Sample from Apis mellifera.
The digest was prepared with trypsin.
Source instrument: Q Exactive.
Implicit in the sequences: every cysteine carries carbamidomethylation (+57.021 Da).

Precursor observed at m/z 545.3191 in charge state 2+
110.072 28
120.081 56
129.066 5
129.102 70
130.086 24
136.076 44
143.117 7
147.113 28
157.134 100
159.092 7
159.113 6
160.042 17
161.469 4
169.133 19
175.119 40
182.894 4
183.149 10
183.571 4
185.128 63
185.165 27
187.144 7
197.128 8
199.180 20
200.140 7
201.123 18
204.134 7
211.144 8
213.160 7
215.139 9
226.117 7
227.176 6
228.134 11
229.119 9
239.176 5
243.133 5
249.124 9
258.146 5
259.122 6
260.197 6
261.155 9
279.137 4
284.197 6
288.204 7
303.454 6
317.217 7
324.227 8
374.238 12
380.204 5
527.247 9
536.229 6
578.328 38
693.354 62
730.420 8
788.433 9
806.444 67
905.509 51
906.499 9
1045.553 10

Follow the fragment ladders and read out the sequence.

Neutral precursor mass: 1088.624 Da, from m/z 545.3191 at charge 2+.

y series, reading in from the C-terminus, initial value water plus a proton (19.018):
y1 147.113: +128.095 = K
y2 260.197: +113.084 = L/I
y3 317.217: +57.020 = G
y4 374.238: +57.021 = G
y6 578.328: +204.090 = possibly F + G (order not shown)
y7 693.354: +115.026 = possibly D
y8 806.444: +113.090 = L/I
y9 905.509: +99.065 = V
Between the last y ion and the whole peptide (MH+): 184.12 = possibly A + L/I (order not shown)

The b series is read from the N-terminus and starts from a proton (1.007):
b2 185.128: +184.121 = possibly A + L/I (order not shown)
b3 284.197: +99.069 = V

Partial sequence: (184.121 Da)VL(115.026 Da)(204.090 Da)GGLK. I and L are not distinguished.

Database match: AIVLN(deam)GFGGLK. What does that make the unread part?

AI accounts for the 184.121 gap (calc. 184.121).
N(deam) accounts for the 115.026 gap (calc. 115.027).
GF accounts for the 204.090 gap (calc. 204.090).
Total: 1088.623 Da calculated, 1088.624 Da from the precursor.

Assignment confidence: 99%
Explained peaks: [(157.134, "a2"), (129.102, "y1-18"), (806.444, "y8"), (185.128, "b2"), (693.354, "y7"), (120.081, "imm(F)"), (905.509, "y9"), (578.328, "y6"), (147.113, "y1"), (185.165, "internal-IV-28"), (130.086, "y1-17"), (201.123, "internal-LN(deam)-28"), (374.238, "y4"), (228.134, "internal-GGL"), (261.155, "y5^2"), (229.119, "internal-LN(deam)"), (317.217, "y3"), (213.160, "internal-IV"), (284.197, "b3"), (260.197, "y2")]